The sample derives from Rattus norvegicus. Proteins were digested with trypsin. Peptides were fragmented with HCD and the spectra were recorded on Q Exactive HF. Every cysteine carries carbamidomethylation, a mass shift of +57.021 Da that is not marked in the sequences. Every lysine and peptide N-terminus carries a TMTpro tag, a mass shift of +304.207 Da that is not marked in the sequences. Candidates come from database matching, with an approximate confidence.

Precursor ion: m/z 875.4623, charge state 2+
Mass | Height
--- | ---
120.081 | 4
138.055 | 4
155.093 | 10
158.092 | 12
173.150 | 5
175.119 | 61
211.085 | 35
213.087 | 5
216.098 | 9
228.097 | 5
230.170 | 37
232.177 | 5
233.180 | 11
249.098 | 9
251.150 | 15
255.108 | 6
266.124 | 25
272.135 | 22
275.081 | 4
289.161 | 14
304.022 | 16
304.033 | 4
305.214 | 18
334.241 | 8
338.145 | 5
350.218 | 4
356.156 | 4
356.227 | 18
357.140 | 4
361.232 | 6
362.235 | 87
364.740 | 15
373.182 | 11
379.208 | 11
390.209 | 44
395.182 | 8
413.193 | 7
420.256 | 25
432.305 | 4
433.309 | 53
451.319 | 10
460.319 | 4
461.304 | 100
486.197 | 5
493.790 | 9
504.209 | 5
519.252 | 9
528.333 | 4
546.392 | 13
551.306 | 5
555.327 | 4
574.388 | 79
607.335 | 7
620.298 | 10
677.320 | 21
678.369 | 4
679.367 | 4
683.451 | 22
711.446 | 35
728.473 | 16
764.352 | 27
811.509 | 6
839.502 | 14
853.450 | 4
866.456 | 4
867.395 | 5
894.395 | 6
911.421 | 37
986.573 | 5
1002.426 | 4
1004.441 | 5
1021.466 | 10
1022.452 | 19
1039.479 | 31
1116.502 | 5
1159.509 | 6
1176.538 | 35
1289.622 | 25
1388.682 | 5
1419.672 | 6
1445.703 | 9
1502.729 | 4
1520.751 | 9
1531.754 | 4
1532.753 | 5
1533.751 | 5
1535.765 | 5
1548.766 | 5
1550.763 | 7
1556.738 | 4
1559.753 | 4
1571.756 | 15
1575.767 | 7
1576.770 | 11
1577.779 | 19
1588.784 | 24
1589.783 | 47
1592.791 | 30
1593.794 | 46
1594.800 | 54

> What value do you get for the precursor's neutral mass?
In daltons, 1748.910, from (m/z − 1.00728) × 2.

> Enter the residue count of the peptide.
Peptide length = 13 residues.

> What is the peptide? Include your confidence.
GVLHQFSGTETNR (0.99)

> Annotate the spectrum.
120.081	imm(F)
158.092	y1-NH3
175.119	y1
216.098	int. TN
251.150	int. LH
266.124	int. HQ
272.135	y2-NH3
289.161	y2
305.214	whole tag
334.241	a1
350.218	int. VLH
362.235	b1
373.182	y3-NH3
379.208	int. LHQ
390.209	y3
413.193	int. HQF
433.309	a2
461.304	b2
493.790	b6++
519.252	y4
546.392	a3
574.388	b3
607.335	b9-H2O++
620.298	y5
677.320	y6
683.451	a4
711.446	b4
764.352	y7
811.509	a5
839.502	b5
866.456	precursor-H2O++
894.395	y8-NH3
911.421	y8
986.573	b6
1021.466	y9-H2O
1022.452	y9-NH3
1039.479	y9
1159.509	y10-NH3
1176.538	y10
1289.622	y11
1388.682	y12

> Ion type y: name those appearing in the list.
y1, y2, y3, y4, y5, y6, y7, y8, y9, y10, y11 and y12.

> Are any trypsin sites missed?
Missed sites: 0.